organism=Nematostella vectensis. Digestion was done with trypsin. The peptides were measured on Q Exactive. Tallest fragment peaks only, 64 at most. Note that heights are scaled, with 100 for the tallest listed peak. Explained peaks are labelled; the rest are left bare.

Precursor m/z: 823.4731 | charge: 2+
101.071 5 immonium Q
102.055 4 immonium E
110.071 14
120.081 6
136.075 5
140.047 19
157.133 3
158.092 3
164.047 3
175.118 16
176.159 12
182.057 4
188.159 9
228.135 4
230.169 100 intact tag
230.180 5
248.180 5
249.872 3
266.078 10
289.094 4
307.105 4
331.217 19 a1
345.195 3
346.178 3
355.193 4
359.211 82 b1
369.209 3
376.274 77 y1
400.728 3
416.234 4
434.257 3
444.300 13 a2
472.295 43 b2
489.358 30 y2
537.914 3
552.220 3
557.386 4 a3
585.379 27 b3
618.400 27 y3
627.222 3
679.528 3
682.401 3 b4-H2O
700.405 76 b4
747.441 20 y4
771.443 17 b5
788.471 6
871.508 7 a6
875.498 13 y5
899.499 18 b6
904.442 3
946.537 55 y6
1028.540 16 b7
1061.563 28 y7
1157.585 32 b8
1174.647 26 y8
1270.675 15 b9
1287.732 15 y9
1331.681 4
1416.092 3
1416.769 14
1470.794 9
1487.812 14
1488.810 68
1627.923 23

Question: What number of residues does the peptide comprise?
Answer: A total of 10 residues.

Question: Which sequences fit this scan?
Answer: (tmt)-EILDAQEEIK(tmt)
Conf.: very strong

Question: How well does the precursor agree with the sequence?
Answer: The calculated m/z equals 823.4743; accordingly, the error equals -1.4 ppm.

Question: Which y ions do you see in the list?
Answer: y1, y2, y3, y4, y5, y6, y7, y8 and y9.

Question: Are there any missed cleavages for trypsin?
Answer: None present.

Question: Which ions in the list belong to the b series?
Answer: b1, b2, b3, b4, b5, b6, b7, b8 and b9.